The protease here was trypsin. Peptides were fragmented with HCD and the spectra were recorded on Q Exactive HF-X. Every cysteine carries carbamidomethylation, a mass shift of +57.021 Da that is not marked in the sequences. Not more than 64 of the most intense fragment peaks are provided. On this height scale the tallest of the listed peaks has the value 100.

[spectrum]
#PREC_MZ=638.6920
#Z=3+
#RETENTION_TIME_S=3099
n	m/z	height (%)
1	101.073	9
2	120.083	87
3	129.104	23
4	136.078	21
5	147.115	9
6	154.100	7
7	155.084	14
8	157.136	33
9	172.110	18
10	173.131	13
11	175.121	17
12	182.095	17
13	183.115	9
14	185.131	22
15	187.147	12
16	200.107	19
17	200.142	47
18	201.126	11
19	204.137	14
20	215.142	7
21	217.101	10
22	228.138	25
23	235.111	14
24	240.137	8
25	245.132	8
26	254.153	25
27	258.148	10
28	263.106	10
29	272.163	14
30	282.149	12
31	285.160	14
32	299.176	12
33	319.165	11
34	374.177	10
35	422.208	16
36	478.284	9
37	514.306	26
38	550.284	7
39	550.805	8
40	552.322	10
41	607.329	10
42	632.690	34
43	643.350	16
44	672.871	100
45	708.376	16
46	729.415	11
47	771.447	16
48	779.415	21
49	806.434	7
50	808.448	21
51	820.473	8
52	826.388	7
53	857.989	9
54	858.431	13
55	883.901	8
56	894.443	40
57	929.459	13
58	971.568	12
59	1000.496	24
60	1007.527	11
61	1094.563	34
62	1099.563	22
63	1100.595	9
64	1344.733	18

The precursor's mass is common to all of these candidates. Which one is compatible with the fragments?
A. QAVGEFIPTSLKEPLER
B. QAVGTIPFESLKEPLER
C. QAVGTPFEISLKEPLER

Candidate B, QAVGTIPFESLKEPLER. Matches (b and y ions) = 9 for A, 13 for B and 10 for C.

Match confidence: 99%
Fragment annotation: 101.073 (a1), 120.083 (immonium F), 172.110 (a2), 173.131 (internal SL-CO), 175.121 (y1), 182.095 (b2-H2O), 183.115 (internal SL-H2O), 187.147 (internal TI-CO), 200.107 (b2), 201.126 (internal SL), 215.142 (internal TI), 228.138 (internal AVG), 240.137 (internal KE-H2O), 245.132 (internal PF), 254.153 (internal GTI-H2O), 258.148 (internal KE), 272.163 (internal GTI), 282.149 (b3-NH3), 299.176 (b3), 374.177 (internal PFE), 514.306 (y4), 550.805 (y9 2+), 552.322 (b6-H2O), 632.690 (p-H2O 3+), 643.350 (y5), 672.871 (y11 2+), 729.415 (y12 2+), 771.447 (y6), 808.448 (y14 2+), 857.989 (y15 2+), 971.568 (y8), 1344.733 (y11)